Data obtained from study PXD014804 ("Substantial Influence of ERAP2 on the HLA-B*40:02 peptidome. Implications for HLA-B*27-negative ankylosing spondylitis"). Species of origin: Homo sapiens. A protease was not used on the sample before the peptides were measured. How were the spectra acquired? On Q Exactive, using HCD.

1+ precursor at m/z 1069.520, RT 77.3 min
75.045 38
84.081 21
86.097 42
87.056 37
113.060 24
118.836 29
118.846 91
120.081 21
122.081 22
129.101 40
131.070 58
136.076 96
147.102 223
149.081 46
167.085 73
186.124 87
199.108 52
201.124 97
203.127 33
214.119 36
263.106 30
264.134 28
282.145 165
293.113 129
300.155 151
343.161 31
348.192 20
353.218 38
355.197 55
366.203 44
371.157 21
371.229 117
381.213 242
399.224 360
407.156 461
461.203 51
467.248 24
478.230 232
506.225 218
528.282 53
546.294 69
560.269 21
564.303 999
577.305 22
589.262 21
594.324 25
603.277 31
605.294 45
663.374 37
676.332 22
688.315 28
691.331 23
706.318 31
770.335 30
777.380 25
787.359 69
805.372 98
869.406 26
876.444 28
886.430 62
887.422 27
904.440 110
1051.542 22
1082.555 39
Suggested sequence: YENVPTTVF - near certain
Mods: none; Calculated monoisotopic mass: 1068.5128 Da; Species: Homo sapiens; Precursor neutral mass: 1068.513 Da
Peak assignments:
87.06,Imm-N
120.08,Imm-F
136.08,Imm-Y
186.12,int. NV-CO
199.11,int. PT
201.12,int. TV
214.12,int. NV
282.15,int. PTT-H2O
293.11,b2
300.16,int. PTT
343.16,int. ENV
348.19,y3-H2O
366.20,y3
399.22,int. VPTT
407.16,b3
467.25,y4
478.23,a4
506.23,b4
546.29,y5-H2O
564.30,y5
603.28,b5
663.37,y6
777.38,a7
787.36,b7-H2O
805.37,b7
876.44,a8
886.43,b8-H2O
887.42,b8-NH3
904.44,b8